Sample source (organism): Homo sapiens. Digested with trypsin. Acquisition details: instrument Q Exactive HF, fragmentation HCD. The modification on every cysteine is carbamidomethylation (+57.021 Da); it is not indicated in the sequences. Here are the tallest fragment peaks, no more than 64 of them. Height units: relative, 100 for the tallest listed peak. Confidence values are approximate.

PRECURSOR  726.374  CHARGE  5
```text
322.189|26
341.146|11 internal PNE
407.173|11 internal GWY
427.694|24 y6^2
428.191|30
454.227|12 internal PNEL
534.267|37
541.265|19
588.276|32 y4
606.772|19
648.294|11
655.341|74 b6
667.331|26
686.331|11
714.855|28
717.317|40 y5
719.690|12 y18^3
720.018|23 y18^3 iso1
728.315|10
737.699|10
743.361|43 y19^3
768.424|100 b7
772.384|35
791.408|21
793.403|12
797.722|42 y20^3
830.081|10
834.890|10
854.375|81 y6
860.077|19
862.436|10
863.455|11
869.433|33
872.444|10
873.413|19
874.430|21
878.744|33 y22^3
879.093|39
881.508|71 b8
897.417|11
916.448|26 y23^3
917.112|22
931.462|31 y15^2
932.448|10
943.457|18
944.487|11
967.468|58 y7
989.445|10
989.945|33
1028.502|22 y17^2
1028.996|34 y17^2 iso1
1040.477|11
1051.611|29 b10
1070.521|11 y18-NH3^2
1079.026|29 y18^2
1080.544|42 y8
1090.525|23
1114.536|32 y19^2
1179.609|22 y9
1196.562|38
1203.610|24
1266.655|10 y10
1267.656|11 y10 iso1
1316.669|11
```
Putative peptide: KVSPNELILGWYATGHDITEHSVLIHEYYSR
ID confidence: near certain
Other possibilities: none
Modified residues: none | Intensity explained: 58% | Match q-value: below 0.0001 | Taxon: Homo sapiens | Observed mass: 3626.834 Da | Order taken from the database: K1-E6, G15-H16, D17-H21, Y28-R31